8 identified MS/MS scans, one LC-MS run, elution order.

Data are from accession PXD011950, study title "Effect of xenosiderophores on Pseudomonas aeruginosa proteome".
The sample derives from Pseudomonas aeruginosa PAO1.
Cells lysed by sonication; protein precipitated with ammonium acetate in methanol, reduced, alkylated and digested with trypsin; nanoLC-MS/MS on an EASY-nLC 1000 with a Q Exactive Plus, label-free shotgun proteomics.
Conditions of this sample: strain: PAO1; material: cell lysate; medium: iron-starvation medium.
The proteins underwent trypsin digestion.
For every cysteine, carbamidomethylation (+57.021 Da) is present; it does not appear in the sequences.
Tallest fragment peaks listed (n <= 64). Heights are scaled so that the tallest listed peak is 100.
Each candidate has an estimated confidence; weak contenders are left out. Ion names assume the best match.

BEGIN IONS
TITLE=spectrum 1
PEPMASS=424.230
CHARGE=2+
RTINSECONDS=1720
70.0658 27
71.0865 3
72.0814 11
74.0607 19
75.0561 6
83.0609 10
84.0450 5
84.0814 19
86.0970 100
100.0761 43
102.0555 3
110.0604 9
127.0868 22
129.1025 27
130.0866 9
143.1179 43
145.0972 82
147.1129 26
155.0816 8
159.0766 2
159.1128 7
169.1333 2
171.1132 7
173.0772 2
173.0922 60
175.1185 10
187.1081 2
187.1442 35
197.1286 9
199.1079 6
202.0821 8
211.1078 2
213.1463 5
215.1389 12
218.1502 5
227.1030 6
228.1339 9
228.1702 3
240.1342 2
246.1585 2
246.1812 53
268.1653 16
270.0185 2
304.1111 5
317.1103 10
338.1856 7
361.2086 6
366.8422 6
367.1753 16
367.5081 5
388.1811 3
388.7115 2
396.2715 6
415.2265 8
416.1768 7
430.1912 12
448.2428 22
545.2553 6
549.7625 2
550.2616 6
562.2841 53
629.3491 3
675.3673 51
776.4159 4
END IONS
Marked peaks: y1 147.11 | y2 246.18 | y3 361.21 | y4 448.24 | y5 562.28 | y6 675.37 | y6 2+ 338.19 | y7 776.42 | y7 2+ 388.71 | b2 173.09 | y1-H2O 129.10 | y1-NH3 130.09 | y2-H2O 228.17 | y5-NH3 545.26 | b2-H2O 155.08 | b3-H2O 268.17 | a2 145.10 | prec-H2O 2+ 415.23 | int TL-CO 187.14 | int TL-H2O 197.13 | int NS 202.08 | int TL 215.14 | int LN 228.13 | int NSD 317.11 | int NSDV 416.18 | int LNSD 430.19 | V immonium 72.08 | T immonium 74.06 | K-NH3 immonium 84.08 | L/I immonium 86.10
Putative IDs: {"ATLNSDVK": "secure, 99%"}
Protein's organism: Pseudomonas aeruginosa
Stretches of unproven order: none

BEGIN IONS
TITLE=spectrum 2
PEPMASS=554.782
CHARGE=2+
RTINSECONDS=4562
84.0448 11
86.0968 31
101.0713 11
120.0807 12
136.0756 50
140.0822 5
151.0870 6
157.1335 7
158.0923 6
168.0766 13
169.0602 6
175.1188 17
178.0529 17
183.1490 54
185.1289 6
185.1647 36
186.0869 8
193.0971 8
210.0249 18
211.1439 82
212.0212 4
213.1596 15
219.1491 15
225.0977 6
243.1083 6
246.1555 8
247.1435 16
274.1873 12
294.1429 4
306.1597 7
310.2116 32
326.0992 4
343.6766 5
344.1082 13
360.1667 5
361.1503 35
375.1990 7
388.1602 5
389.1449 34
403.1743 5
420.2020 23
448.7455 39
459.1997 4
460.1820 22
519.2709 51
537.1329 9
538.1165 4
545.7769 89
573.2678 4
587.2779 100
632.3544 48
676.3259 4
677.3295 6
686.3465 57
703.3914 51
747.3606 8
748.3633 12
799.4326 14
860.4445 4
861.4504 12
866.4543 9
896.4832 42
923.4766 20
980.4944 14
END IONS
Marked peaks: y1 175.12 | y2 306.16 | y3 420.20 | y4 519.27 | y5 632.35 | y6 703.39 | y7 866.45 | y8 923.48 | y9 980.49 | b2 186.09 | b3 243.11 | y3-NH3 403.17 | b2-H2O 168.08 | b2-NH3 169.06 | b3-H2O 225.10 | b4-H2O 388.16 | b4-NH3 389.14 | b5-H2O 459.20 | b5-NH3 460.18 | b6-NH3 573.27 | a1 101.07 | a2 158.09 | prec-H2O 2+ 545.78 | int AL-CO 157.13 | int AL 185.13 | Q-NH3 immonium 84.04 | L/I immonium 86.10 | Y immonium 136.08
Putative IDs: {"QGGYALVNMR": "secure, 99%"}
Protein's organism: Pseudomonas aeruginosa
Stretches of unproven order: none
Looks chimeric with: IVPIVPDEAR, charge 2, m/z 554.82; its peaks: b2 213.16 | y2 246.16 | b3 310.21 | y3 375.20 | y5 587.28 | y6 686.35 | y7 799.43 | y8 896.48

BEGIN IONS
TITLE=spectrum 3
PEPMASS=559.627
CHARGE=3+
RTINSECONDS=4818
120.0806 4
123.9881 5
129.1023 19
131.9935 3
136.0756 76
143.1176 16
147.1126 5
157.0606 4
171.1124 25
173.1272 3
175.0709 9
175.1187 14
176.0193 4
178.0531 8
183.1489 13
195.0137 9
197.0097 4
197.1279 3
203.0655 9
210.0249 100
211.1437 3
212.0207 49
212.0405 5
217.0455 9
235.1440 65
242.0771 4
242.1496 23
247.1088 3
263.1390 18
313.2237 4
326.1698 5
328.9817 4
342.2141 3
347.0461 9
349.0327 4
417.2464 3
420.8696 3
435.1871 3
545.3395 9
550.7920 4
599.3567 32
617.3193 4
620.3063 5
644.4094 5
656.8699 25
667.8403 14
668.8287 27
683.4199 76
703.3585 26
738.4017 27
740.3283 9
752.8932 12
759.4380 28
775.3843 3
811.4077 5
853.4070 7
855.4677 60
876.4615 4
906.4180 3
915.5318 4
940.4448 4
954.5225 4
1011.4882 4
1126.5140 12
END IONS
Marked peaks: y1 175.12 | y3 417.25 | y7 811.41 | y8 940.44 | y9 1011.49 | y10 1126.51 | y11 2+ 620.31 | y12 2+ 668.83 | b2 171.11 | b3 242.15 | a2 143.12
Putative IDs: {"VAAVPLDAEAAHDIER": "probable, 90%"}
Protein's organism: Pseudomonas aeruginosa
Stretches of unproven order: V1-A2, A10-D13, I14-E15

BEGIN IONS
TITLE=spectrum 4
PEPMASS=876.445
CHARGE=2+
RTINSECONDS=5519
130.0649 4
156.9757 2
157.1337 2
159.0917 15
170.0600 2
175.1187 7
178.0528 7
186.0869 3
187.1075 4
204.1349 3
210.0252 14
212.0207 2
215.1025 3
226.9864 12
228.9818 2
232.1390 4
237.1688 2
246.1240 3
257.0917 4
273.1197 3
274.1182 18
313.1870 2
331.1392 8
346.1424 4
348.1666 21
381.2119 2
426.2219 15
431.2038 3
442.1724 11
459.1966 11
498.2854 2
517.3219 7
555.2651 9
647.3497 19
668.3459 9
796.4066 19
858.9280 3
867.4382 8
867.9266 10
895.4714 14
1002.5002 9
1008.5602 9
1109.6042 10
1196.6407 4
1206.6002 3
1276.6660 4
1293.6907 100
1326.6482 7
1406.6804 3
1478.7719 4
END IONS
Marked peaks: y1 175.12 | y2 232.14 | y4 426.22 | y5 555.27 | y6 668.35 | y7 796.41 | y8 895.47 | y9 1008.56 | y10 1109.60 | y11 1196.64 | y12 1293.69 | y12 2+ 647.35 | y14 1478.77 | b2 274.12 | b3 331.14 | b4 459.20 | y12-NH3 1276.67 | b4-NH3 442.17 | a2 246.12 | a4 431.20 | prec-H2O 2+ 867.44 | prec-NH3 2+ 867.93 | int GQ 186.09 | int SGQ 273.12 | W immonium 159.09
Putative IDs: {"WSGQPSTLVQLEGHGR": "secure, 99%"}
Protein's organism: Pseudomonas aeruginosa
Stretches of unproven order: W1-S2, G13-H14

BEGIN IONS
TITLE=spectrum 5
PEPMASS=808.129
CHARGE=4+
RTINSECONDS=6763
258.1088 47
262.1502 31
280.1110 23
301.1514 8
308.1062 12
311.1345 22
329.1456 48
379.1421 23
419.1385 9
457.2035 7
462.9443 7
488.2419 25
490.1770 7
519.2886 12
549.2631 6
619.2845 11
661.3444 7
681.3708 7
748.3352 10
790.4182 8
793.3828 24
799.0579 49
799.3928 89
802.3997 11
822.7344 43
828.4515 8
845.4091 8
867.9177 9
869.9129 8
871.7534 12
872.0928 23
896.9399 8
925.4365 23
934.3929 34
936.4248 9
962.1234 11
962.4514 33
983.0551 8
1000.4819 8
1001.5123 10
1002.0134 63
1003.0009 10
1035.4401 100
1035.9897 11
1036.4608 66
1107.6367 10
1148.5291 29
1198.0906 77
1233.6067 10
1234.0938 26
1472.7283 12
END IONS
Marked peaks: y2 262.15 | y4 488.24 | y5 619.28 | y6 748.34 | y8 934.39 | y9 1035.44 | y10 1148.53 | y14 2+ 799.39 | y15 2+ 867.92 | y17 2+ 1000.48 | y18 2+ 1035.99 | y21 2+ 1198.09 | y21 3+ 799.06 | y22 2+ 1233.61 | y22 3+ 822.73 | y23 3+ 871.75 | b3 258.11 | b4 329.15 | b5 457.20 | b4-H2O 311.13 | a4 301.15 | int CF-CO 280.11 | int CF 308.11 | int CFA 379.14 | int PNIAQH 661.34 | y23 3+ isotope 872.09
Putative IDs: {"GAEAQCFAPNIAQHHVVNHLTGEEMPESR": "secure, 99%"}
Protein's organism: Pseudomonas aeruginosa
Stretches of unproven order: G1-E3, P9-I11, Q13-H14, V16-H19, G22-E23, P26-E27, S28-R29

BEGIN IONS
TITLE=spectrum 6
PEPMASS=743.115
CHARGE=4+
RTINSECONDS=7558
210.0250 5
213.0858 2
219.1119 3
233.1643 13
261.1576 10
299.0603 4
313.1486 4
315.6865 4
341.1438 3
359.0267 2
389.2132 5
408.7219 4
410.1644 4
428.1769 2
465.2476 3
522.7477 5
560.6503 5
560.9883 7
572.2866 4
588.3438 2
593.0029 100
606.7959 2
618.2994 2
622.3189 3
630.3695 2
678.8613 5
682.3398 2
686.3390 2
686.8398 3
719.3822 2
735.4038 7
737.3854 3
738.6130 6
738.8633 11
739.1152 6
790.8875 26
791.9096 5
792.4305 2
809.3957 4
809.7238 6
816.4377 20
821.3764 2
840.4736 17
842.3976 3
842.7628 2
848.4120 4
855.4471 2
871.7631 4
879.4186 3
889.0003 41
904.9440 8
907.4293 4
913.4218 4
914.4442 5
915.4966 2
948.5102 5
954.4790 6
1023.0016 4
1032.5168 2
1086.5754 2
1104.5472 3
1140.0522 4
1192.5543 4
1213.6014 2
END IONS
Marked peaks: y3 261.16 | y4 389.21 | y8 879.42 | y14 2+ 790.89 | y15 2+ 848.41 | y16 2+ 904.94 | y17 2+ 954.48 | y18 2+ 1023.00 | y18 3+ 682.34 | y19 2+ 1104.55 | y20 2+ 1140.05 | y21 2+ 1213.60 | y21 3+ 809.40 | b2-NH3 213.09 | b4-NH3 341.14 | b5-NH3 428.18 | b9-H2O 907.43 | b10-H2O 2+ 522.75 | b11-H2O 2+ 572.29 | b13-H2O 2+ 686.34 | prec-H2O 4+ 738.61 | prec-NH3 4+ 738.86 | int HVLD 465.25 | prec-NH3 4+ isotope 739.12 | y21 3+ isotope 809.72
Putative IDs: {"QTGASVFAYHVLDPERYGVVEFDQGGK": "probable, 90%"}
Protein's organism: Pseudomonas aeruginosa
Stretches of unproven order: Q1-V6, P14-V19, V20-D23, G25-K27

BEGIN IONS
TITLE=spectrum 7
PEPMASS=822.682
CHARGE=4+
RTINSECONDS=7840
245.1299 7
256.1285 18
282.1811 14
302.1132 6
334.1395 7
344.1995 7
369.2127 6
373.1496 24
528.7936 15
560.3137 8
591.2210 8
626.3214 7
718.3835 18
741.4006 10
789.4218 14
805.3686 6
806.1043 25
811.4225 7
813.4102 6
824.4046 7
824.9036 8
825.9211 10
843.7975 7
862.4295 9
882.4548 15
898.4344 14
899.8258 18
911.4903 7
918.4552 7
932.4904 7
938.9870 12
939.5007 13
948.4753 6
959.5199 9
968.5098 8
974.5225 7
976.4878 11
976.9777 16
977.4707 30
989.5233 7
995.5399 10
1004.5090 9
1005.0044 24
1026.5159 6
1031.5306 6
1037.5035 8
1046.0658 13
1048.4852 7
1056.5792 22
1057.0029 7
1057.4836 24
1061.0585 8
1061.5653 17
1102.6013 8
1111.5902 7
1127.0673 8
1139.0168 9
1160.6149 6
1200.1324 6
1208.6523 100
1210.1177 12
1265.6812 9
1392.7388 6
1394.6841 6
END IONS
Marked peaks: y14 2+ 825.92 | y15 2+ 882.45 | y16 2+ 938.99 | y17 2+ 995.54 | y18 2+ 1046.07 | y19 2+ 1102.60 | y21 2+ 1208.65 | y21 3+ 806.10 | y22 3+ 843.80 | y24 3+ 899.83 | y25 2+ 1392.74 | b3 373.15 | b5 591.22 | y8-NH3 939.50 | y21-NH3 2+ 1200.13 | int SPA 256.13 | int PAL 282.18 | int SPAL 369.21
Putative IDs: {"ADWMSPALPDLTLLISHQDQVTRLPENAR": "probable, 90%"}
Protein's organism: Pseudomonas aeruginosa
Stretches of unproven order: A1-W3, P6-A7, P9-D10, S16-R29

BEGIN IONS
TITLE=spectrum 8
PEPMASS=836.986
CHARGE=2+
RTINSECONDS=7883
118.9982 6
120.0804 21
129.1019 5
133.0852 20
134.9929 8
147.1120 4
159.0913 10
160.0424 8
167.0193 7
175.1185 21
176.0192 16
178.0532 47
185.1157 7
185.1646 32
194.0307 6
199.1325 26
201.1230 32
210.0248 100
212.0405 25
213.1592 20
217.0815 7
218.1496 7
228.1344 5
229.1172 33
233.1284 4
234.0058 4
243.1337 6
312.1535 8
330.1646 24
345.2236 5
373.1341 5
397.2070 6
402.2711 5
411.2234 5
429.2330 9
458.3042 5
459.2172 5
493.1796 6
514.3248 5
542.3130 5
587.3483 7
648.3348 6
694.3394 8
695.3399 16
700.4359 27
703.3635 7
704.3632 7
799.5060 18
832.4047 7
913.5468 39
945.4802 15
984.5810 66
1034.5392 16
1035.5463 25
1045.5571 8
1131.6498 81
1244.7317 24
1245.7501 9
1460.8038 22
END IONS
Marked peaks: y1 175.12 | y3 345.22 | y4 458.30 | y5 587.35 | y6 700.44 | y7 799.51 | y8 913.55 | y9 984.58 | y10 1131.65 | y11 1244.73 | y13 1460.80 | b2 213.16 | b4 429.23 | b5 542.31 | b4-H2O 411.22 | a2 185.16 | a5 514.32 | int LS 201.12 | int SE 217.08 | int EL 243.13 | int LSE-H2O 312.15 | int LSE 330.16 | F immonium 120.08
Putative IDs: {"VLSELFANVLELAVR": "secure, 99%"}
Protein's organism: Pseudomonas aeruginosa
Stretches of unproven order: V1-L2, S3-E4, A13-V14
Looks chimeric with: DLVSFMTSGPVVVQVLEGEDAIAK, charge 3, m/z 835.44; its peaks: y1 147.11 | y2 218.15 | b2 229.12 | y4 402.27 | y7 703.36 | y8 832.40 | y9 945.48